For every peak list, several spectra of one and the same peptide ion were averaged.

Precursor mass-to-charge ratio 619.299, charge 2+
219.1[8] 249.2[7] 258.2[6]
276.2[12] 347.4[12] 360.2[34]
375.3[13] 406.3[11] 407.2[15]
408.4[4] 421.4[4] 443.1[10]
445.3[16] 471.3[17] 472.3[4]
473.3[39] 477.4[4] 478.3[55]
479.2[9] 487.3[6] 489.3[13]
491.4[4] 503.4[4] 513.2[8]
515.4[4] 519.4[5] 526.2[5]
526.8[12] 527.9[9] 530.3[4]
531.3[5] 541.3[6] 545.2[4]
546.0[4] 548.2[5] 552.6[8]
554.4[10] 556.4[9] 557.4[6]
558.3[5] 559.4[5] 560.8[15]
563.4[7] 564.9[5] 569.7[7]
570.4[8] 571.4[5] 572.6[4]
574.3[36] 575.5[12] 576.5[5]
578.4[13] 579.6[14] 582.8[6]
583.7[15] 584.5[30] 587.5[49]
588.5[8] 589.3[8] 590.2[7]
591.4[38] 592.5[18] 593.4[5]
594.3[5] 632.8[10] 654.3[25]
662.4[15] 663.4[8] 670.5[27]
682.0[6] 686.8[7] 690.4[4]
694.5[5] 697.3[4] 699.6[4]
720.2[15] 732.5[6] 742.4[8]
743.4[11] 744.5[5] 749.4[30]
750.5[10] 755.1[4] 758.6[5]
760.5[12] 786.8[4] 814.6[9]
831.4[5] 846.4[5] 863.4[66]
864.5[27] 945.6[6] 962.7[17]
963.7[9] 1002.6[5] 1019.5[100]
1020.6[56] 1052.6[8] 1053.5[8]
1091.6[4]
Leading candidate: AM[+15.9949]GVNSAIAMEK (very strong, 99%)
Mods: oxidation on M2; Elemental formula: C50H88N14O18S2; Calculated monoisotopic mass: 1236.5842 Da; Matched intensity: 47%; Protein: Probable importin subunit beta-4 (kap123, O60100); Protein positions: 645-656; Taxon: Schizosaccharomyces pombe; Order not shown by the fragments: A1-M2, G3-V4, M10-E11
What each peak is: 1019.5: y10, 863.4: y8, 1020.6: y10 13C, 478.3: y4, 591.4: y5, 574.3: y5-NH3, 749.4: y7, 864.5: y8 13C, 592.5: y5 13C, 471.3: b5-H2O, 407.2: y3, 662.4: y6, 375.3: b4 or y7^2, 489.3: b5, 276.2: y2 or b3, 760.5: b8, 743.4: b8-NH3, 750.5: y7 13C, 479.2: y4 13C, 742.4: b8-H2O, 219.1: b2, 663.4: y6 13C, 846.4: y8-NH3, 744.5: b8-NH3 13C, 831.4: b9, 1002.6: y10-NH3, 1091.6: b11, 408.4: y3 13C

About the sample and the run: Species of origin: Schizosaccharomyces pombe. Fragmentation = CID. MS2 resolution: low (0.5 m/z tolerance).